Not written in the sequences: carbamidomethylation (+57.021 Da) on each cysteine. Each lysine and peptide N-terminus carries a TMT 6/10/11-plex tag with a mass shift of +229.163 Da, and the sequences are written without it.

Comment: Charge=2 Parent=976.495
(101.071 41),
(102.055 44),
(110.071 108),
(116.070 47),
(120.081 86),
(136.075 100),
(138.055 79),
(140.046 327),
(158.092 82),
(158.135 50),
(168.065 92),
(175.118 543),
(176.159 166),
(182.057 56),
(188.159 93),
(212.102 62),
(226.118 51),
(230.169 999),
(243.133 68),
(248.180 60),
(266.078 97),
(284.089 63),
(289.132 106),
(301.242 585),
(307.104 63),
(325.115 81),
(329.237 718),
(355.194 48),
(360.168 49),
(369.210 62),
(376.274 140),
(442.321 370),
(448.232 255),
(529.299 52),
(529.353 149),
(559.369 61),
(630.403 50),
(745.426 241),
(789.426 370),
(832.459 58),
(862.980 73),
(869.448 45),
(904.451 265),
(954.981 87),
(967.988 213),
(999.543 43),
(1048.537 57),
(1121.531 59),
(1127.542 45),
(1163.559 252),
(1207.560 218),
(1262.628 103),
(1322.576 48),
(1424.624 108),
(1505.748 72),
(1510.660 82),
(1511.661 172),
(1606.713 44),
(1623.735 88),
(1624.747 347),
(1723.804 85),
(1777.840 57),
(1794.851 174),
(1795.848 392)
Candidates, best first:
1. VLSTDSTDDVLEAAMR, 0.99
Bond coverage: 11 of 15
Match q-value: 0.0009
Taxon: Nematostella vectensis
Observed mass: 1950.975 Da
Order not shown by the fragments: T7-D8, L11-E12, A13-M15
Marked peaks: 175.12 -> y1 | 448.23 -> y4 | 789.43 -> y7 | 904.45 -> y8 | 1207.56 -> y11 | 1322.58 -> y12 | 1510.66 -> y14 | 1623.74 -> y15 | 329.24 -> b1 | 442.32 -> b2 | 529.35 -> b3 | 630.40 -> b4 | 745.43 -> b5 | 832.46 -> b6 | 1048.54 -> b8 | 1163.56 -> b9 | 1262.63 -> b10 | 158.09 -> y1-NH3 | 289.13 -> y2-NH3 | 360.17 -> y3-NH3 | 1606.71 -> y15-NH3 | 301.24 -> a1 | 967.99 -> parent-NH3^2+ | 243.13 -> int(LE) | 102.06 -> immonium E | 230.17 -> tag ion

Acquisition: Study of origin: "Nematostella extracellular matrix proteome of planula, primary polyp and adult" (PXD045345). The sample was taken from Nematostella vectensis. Sample conditions: material: decellularized mesoglea (extracellular matrix). The protease used was trypsin. Run on Q Exactive.